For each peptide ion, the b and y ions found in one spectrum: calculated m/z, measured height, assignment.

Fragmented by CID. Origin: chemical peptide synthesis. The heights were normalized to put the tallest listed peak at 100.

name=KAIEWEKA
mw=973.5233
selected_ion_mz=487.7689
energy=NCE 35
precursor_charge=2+
200.139, Intensität 9 <b(2)>
218.150, Intensität 32 <y(2)>
313.223, Intensität 21 <b(3)>
347.193, Intensität 9 <y(3)>
379.198, Intensität 6 <b(6)^2>
388.203, Intensität 9 <y(6)^2>
442.266, Intensität 53 <b(4)>
443.245, Intensität 59 <b(7)^2>
533.272, Intensität 32 <y(4)>
628.345, Intensität 21 <b(5)>
662.314, Intensität 29 <y(5)>
757.388, Intensität 100 <b(6)>
775.398, Intensität 59 <y(6)>
846.436, Intensität 100 <y(7)>
885.483, Intensität 9 <b(7)>

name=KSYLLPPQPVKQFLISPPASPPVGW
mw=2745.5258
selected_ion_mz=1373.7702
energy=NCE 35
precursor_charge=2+
458.240, Intensität 4 <y(4)>
492.282, Intensität 2 <b(4)>
555.293, Intensität 92 <y(5)>
605.366, Intensität 18 <b(5)>
642.325, Intensität 10 <y(6)>
702.419, Intensität 2 <b(6)>
810.414, Intensität 7 <y(8)>
812.448, Intensität 1 <y(15)^2>
907.467, Intensität 100 <y(9)>
910.509, Intensität 2 <y(17)^2>
920.540, Intensität 2 <b(16)^2>
927.530, Intensität 9 <b(8)>
969.067, Intensität 2 <b(17)^2>
994.499, Intensität 37 <y(10)>
1023.065, Intensität 1 <y(19)^2>
1024.583, Intensität 2 <b(9)>
1053.112, Intensität 8 <b(19)^2>
1071.591, Intensität 23 <y(20)^2>
1096.628, Intensität 19 <b(20)^2>
1107.583, Intensität 2 <y(11)>
1123.651, Intensität 5 <b(10)>
1145.154, Intensität 2 <b(21)^2>
1220.667, Intensität 2 <y(12)>
1243.214, Intensität 18 <b(23)^2>
1251.746, Intensität 4 <b(11)>
1266.207, Intensität 1 <y(23)^2>
1271.725, Intensität 16 <b(24)^2>
1309.723, Intensität 2 <y(24)^2>
1495.794, Intensität 1 <y(14)>
1526.873, Intensität 5 <b(13)>
1623.889, Intensität 3 <y(15)>
1639.957, Intensität 8 <b(14)>
1753.041, Intensität 48 <b(15)>
1820.010, Intensität 7 <y(17)>
1840.073, Intensität 55 <b(16)>
1937.126, Intensität 2 <b(17)>

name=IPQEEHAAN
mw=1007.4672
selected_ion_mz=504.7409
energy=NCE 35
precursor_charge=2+
204.098, Intensität 2 <y(2)>
206.601, Intensität 1 <y(4)^2>
211.144, Intensität 2 <b(2)>
271.122, Intensität 2 <y(5)^2>
275.135, Intensität 2 <y(3)>
339.203, Intensität 2 <b(3)>
367.677, Intensität 6 <b(6)^2>
399.672, Intensität 8 <y(7)^2>
403.196, Intensität 39 <b(7)^2>
412.194, Intensität 6 <y(4)>
438.714, Intensität 40 <b(8)^2>
448.199, Intensität 100 <y(8)^2>
468.245, Intensität 4 <b(4)>
541.237, Intensität 2 <y(5)>
597.288, Intensität 3 <b(5)>
670.279, Intensität 5 <y(6)>
734.347, Intensität 7 <b(6)>
798.338, Intensität 9 <y(7)>
805.384, Intensität 6 <b(7)>
876.421, Intensität 10 <b(8)>
895.390, Intensität 6 <y(8)>

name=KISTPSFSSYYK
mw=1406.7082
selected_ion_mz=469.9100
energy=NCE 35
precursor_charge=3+
147.113, Intensität 3 <y(1)>
242.186, Intensität 5 <b(2)>
264.163, Intensität 8 <b(5)^2>
280.639, Intensität 8 <y(4)^2>
307.679, Intensität 27 <b(6)^2>
310.176, Intensität 8 <y(2)>
324.155, Intensität 31 <y(5)^2>
329.218, Intensität 3 <b(3)>
381.213, Intensität 19 <b(7)^2>
397.690, Intensität 56 <y(6)^2>
424.729, Intensität 34 <b(8)^2>
430.266, Intensität 24 <b(4)>
441.206, Intensität 9 <y(7)^2>
473.239, Intensität 6 <y(3)>
489.732, Intensität 9 <y(8)^2>
527.319, Intensität 2 <b(5)>
540.256, Intensität 5 <y(9)^2>
549.777, Intensität 4 <b(10)^2>
560.271, Intensität 48 <y(4)>
583.772, Intensität 2 <y(10)^2>
614.351, Intensität 34 <b(6)>
631.309, Intensität 25 <b(11)^2>
640.314, Intensität 2 <y(11)^2>
647.304, Intensität 100 <y(5)>
761.419, Intensität 14 <b(7)>
794.372, Intensität 24 <y(6)>
848.451, Intensität 1 <b(8)>
881.404, Intensität 4 <y(7)>

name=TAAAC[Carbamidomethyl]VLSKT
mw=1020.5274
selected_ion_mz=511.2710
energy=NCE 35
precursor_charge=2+
173.092, Intensität 6 <b(2)>
244.129, Intensität 4 <b(3)>
248.160, Intensität 4 <y(2)>
315.166, Intensität 6 <b(4)>
335.193, Intensität 10 <y(3)>
389.710, Intensität 2 <y(7)^2>
425.229, Intensität 4 <y(8)^2>
448.277, Intensität 5 <y(4)>
451.742, Intensität 100 <b(9)^2>
460.747, Intensität 16 <y(9)^2>
475.197, Intensität 7 <b(5)>
547.345, Intensität 3 <y(5)>
574.265, Intensität 14 <b(6)>
687.349, Intensität 18 <b(7)>
707.376, Intensität 28 <y(6)>
774.381, Intensität 19 <b(8)>
778.413, Intensität 8 <y(7)>
849.450, Intensität 23 <y(8)>
902.476, Intensität 24 <b(9)>

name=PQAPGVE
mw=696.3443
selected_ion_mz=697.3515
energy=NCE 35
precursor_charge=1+
226.119, Intensität 4 <b(2)>
247.129, Intensität 2 <y(2)>
297.156, Intensität 15 <b(3)>
304.150, Intensität 1 <y(3)>
394.208, Intensität 1 <b(4)>
401.203, Intensität 100 <y(4)>
451.230, Intensität 3 <b(5)>
472.240, Intensität 36 <y(5)>
550.298, Intensität 49 <b(6)>
600.299, Intensität 1 <y(6)>

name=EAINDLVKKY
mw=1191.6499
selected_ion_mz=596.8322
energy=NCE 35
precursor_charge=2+
182.081, Intensität 25 <y(1)>
201.087, Intensität 5 <b(2)>
310.176, Intensität 43 <y(2)>
438.271, Intensität 17 <y(3)>
440.250, Intensität 3 <y(7)^2>
442.248, Intensität 3 <b(8)^2>
496.792, Intensität 11 <y(8)^2>
506.295, Intensität 100 <b(9)^2>
532.311, Intensität 3 <y(9)^2>
537.340, Intensität 3 <y(4)>
543.241, Intensität 6 <b(5)>
650.424, Intensität 2 <y(5)>
656.325, Intensität 5 <b(6)>
755.393, Intensität 32 <b(7)>
883.488, Intensität 80 <b(8)>
1011.583, Intensität 86 <b(9)>

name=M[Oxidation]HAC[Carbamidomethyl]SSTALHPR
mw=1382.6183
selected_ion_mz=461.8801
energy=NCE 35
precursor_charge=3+
175.119, Intensität 10 <y(1)>
205.119, Intensität 15 <y(3)^2>
258.588, Intensität 3 <b(4)^2>
261.661, Intensität 10 <y(4)^2>
272.172, Intensität 49 <y(2)>
285.102, Intensität 21 <b(2)>
297.180, Intensität 13 <y(5)^2>
302.104, Intensität 3 <b(5)^2>
345.620, Intensität 3 <b(6)^2>
347.703, Intensität 23 <y(6)^2>
356.139, Intensität 15 <b(3)>
391.219, Intensität 15 <y(7)^2>
396.144, Intensität 8 <b(7)^2>
409.231, Intensität 79 <y(3)>
431.663, Intensität 28 <b(8)^2>
434.735, Intensität 100 <y(8)^2>
488.205, Intensität 5 <b(9)^2>
514.751, Intensität 28 <y(9)^2>
516.169, Intensität 13 <b(4)>
522.315, Intensität 54 <y(4)>
550.269, Intensität 41 <y(10)^2>
556.734, Intensität 26 <b(10)^2>
593.352, Intensität 31 <y(5)>
603.201, Intensität 8 <b(5)>
605.261, Intensität 8 <b(11)^2>
618.799, Intensität 26 <y(11)^2>
690.233, Intensität 5 <b(6)>
694.399, Intensität 10 <y(6)>
781.432, Intensität 5 <y(7)>
791.281, Intensität 5 <b(7)>
862.318, Intensität 18 <b(8)>
868.464, Intensität 3 <y(8)>
975.402, Intensität 10 <b(9)>